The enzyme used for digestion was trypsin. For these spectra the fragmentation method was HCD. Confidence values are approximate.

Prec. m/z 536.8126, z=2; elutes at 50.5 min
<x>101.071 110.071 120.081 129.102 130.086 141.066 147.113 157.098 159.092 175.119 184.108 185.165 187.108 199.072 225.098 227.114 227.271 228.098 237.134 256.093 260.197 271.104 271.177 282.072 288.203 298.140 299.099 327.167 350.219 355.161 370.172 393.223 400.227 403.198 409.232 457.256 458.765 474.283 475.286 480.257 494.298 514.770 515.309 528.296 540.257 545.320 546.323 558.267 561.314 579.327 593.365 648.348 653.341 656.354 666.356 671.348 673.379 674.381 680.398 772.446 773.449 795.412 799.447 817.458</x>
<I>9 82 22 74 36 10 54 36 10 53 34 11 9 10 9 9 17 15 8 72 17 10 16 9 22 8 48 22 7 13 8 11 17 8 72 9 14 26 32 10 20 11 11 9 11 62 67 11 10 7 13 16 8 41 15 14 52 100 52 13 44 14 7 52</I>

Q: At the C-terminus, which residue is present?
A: Lysine [K].

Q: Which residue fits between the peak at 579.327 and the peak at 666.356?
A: The step is 87.029; serine (S) has residue mass 87.032 and matches it.

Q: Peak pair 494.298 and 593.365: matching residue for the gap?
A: The gap amounts to 99.067; the matching residue is valine (V) at residue mass 99.068.

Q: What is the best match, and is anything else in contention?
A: [+43.0058]-LVHSVSFLK
Confidence in the match: high, 90%

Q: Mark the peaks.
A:
immonium H: 110.071
immonium F: 120.081
a1+: 129.102
y1-NH3+: 130.086
y1+: 147.113
b1+: 157.098
internal SV: 187.108
internal HS: 225.098
internal VH: 237.134
y2+: 260.197
b3+: 393.223
y7-H2O++: 400.227
y7++: 409.232
y8++: 458.765
b4+: 480.257
y4+: 494.298
prec-NH3++: 528.296
b5-H2O+: 561.314
b5+: 579.327
y5+: 593.365
b6-H2O+: 648.348
b6+: 666.356
y6+: 680.398
b7-H2O+: 795.412
y7-H2O+: 799.447
y7+: 817.458

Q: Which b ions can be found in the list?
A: b1, b3, b4, b5 and b6.

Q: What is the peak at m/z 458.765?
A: Ion y8++ is the peak at m/z 458.765: the last 8 residues (VHSVSFLK), charge 2+.